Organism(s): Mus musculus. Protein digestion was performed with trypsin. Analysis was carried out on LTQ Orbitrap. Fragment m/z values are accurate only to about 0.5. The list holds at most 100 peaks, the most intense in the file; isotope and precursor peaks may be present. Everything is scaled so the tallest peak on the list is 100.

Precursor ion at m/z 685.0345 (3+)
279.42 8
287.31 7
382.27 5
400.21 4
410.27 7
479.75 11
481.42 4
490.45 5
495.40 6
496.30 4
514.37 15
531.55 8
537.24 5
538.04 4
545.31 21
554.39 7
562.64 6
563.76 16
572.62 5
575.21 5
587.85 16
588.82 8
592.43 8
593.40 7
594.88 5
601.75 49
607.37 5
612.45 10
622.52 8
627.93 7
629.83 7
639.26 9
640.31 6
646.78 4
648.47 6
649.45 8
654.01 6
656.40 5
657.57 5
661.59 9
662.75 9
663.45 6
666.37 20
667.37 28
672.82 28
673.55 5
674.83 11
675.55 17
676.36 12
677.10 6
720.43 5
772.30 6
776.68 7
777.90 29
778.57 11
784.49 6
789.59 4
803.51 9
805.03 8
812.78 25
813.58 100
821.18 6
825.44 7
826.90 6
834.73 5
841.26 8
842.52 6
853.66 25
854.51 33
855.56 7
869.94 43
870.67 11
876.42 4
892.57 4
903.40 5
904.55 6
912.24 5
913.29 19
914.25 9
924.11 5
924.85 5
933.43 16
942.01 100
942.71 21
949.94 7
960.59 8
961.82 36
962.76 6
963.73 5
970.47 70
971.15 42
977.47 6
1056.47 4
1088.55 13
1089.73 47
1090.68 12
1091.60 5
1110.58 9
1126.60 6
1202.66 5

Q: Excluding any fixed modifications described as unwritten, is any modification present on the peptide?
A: Modified: yes (a heavy SILAC label on K18 and a heavy SILAC label on K19).

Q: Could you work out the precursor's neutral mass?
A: The expression (m/z − 1.00728) × 3 evaluates to 2052.082 Da.

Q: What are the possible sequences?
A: LGGSLADSYLDEGFLLDK(+6.02)K(+6.02)
P(correct): 99%
Alternatives: none in contention

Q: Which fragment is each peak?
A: {"287.31": "y2", "961.82": "y8", "720.43": "y12++", "777.90": "y13++", "813.58": "y14++", "869.94": "y15++", "913.29": "y16++", "942.01": "y17++", "970.47": "y18++", "977.47": "b10", "410.27": "b5-H2O", "962.76": "y8 iso1"}

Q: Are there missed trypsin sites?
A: No, none.